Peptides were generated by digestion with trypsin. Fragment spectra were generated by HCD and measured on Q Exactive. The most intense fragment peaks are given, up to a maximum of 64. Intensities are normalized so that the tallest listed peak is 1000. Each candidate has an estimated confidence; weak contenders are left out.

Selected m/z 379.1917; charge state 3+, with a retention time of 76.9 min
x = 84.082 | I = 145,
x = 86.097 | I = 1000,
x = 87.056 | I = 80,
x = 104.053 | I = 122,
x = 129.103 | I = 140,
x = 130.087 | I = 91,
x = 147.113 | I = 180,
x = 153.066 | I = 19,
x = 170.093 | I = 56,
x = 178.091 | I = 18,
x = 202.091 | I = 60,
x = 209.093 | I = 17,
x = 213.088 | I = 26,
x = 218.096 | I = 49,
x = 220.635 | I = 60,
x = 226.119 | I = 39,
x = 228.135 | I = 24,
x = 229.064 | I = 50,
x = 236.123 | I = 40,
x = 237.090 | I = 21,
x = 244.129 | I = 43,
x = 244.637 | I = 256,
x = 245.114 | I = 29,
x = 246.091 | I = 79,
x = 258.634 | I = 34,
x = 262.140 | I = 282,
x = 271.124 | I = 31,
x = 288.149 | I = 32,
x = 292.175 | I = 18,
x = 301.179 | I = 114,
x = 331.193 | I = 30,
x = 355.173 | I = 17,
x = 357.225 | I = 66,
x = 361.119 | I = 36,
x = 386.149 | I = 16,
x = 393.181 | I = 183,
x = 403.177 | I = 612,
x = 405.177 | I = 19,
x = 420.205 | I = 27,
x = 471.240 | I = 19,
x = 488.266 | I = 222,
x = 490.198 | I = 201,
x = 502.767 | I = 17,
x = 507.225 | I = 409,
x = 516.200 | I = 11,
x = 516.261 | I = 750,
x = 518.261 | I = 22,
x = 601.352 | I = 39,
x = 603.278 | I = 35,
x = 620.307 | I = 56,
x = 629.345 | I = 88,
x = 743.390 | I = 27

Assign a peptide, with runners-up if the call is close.
* MRDILNMDK (secure, 99%)

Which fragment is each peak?
84.082  immonium K-NH3
86.097  immonium L/I
87.056  immonium N
104.053  immonium M
129.103  y1-H2O
130.087  y1-NH3
147.113  y1
202.091  b3++
218.096  int(NM-CO)
228.135  int(LN)
244.129  y2-H2O
245.114  y2-NH3
246.091  int(NM)
258.634  b4++
262.140  y2
271.124  b2-NH3
288.149  b2
361.119  int(NMD)
386.149  b3-NH3
393.181  y3
403.177  b3
488.266  a4
490.198  y4-NH3
502.767  y8++
507.225  y4
516.261  b4
601.352  a5
603.278  y5-NH3
620.307  y5
629.345  b5
743.390  b6

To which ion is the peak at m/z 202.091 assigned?
m/z 202.091 is b3++: the first 3 residues (MRD), charge 2+.

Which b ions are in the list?
b2, b3, b4, b5 and b6.

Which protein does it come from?
Carbamoyl-phosphate synthase [ammonia], mitochondrial (Cps1, Q8C196), residues 881 to 889.

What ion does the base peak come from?
For m/z 86.097, the assignment is immonium L/I: the immonium ion of leucine or isoleucine.